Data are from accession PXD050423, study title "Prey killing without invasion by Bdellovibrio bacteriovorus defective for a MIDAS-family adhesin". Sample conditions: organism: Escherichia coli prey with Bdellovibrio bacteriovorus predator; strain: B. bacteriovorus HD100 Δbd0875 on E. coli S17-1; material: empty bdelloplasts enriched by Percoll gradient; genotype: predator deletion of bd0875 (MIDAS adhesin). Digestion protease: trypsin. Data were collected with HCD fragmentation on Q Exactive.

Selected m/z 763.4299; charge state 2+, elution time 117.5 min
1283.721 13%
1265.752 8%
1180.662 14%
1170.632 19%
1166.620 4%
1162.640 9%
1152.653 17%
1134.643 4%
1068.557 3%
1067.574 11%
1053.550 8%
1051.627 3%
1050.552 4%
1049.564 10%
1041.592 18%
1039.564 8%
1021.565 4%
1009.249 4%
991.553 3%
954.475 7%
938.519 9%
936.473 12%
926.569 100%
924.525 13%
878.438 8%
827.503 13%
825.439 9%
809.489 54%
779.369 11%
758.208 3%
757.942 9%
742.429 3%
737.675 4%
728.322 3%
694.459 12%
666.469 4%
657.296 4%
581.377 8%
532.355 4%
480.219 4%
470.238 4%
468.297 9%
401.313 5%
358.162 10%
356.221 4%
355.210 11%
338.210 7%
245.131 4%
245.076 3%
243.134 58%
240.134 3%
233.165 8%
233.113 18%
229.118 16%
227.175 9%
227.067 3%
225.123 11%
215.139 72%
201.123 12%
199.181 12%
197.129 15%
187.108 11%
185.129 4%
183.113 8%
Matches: {"ELLEDPTRLLLDV": "almost certain, 99%"}
Modifications: none | Formula: C68H116N16O23 | Theoretical neutral mass: 1524.8399 Da | Bonds covered: 7 of 12 | Observed mass: 1524.845 Da | Order not fixed by the main ion series: E1-L2, P6-L9, D12-V13
Fragment ions: 233.113: y2 +DV; 926.569: y8; 1041.592: y9 +D; 1170.632: y10 +E; 1283.721: y11 +L; 243.134: b2 +EL; 356.221: b3 +L; 1067.574: b9; 1180.662: b10 +L; 225.123: b2-H2O; 338.210: b3-H2O; 936.473: b8-H2O; 1049.564: b9-H2O; 1050.552: b9-NH3; 1162.640: b10-H2O; 215.139: a2; 199.181: int. LL-CO; 201.123: int. LD-CO; 227.067: int. ED-H2O; 227.175: int. LL; 229.118: int. LD; 245.076: int. ED; 355.210: int. PTR; 358.162: int. LED; 468.297: int. PTRL; 470.238: int. DPTR; 581.377: int. PTRLL; 694.459: int. PTRLLL